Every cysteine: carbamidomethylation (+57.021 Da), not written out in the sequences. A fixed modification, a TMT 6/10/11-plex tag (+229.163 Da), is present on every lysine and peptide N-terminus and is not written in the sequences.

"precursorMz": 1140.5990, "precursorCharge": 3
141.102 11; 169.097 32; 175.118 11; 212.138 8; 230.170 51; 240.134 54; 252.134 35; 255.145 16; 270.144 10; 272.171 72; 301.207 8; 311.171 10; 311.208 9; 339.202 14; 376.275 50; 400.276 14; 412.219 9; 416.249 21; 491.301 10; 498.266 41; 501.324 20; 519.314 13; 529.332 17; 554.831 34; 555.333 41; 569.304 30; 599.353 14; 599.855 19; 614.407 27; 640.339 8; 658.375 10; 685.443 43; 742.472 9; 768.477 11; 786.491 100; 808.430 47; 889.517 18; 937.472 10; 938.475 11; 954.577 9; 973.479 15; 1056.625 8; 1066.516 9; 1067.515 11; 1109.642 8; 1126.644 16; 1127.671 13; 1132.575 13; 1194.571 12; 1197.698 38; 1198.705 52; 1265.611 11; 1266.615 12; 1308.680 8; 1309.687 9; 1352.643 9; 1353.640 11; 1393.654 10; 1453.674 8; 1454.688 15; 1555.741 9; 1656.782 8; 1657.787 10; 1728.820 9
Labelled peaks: 175.118 -> y1; 272.171 -> y2; 498.266 -> y4; 569.304 -> y5; 640.339 -> y6; 808.430 -> y8; 937.472 -> y9; 1066.516 -> y10; 1194.571 -> y11; 1265.611 -> y12; 1352.643 -> y13; 301.207 -> b1; 400.276 -> b2; 501.324 -> b3; 614.407 -> b4; 685.443 -> b5; 786.491 -> b6; 954.577 -> b8; 1197.698 -> b11; 255.145 -> y2-NH3; 768.477 -> b6-H2O; 141.102 -> int PA-CO; 169.097 -> int PA; 240.134 -> int AAP; 252.134 -> int ATP-H2O; 270.144 -> int ATP; 311.171 -> int AAPA; 339.202 -> int PAAV; 412.219 -> int PATAA; 230.170 -> cleaved tag; 938.475 -> y9 isotope; 1067.515 -> y10 isotope; 1198.705 -> b11 isotope; 1266.615 -> y12 isotope; 1353.640 -> y13 isotope
Peptide matches: {"AVTIATPATAAPAAVSAATTTSAQEEPAAAPEPR": "99%"}
Modified residues: only the fixed ones | Chemical formula: C144[13C]4H244N39[15N]O52 | Monoisotopic mass: 3418.7783 Da | Precursor mass error: -0.9 ppm | Bonds covered: 19 of 33 | Source protein: Serine/arginine repetitive matrix protein 1 (Srrm1, Q52KI8) | Organism: Mus musculus | Neutral mass: 3418.775 Da

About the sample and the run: Species in the dataset: Homo sapiens and Mus musculus. Experimental condition: method: TMT isobaric labelling, high pH reversed-phase fractionation, nanoLC-MS/MS DDA; fraction: fraction 10. Peptides were generated by digestion with trypsin. Precursors were fragmented using HCD.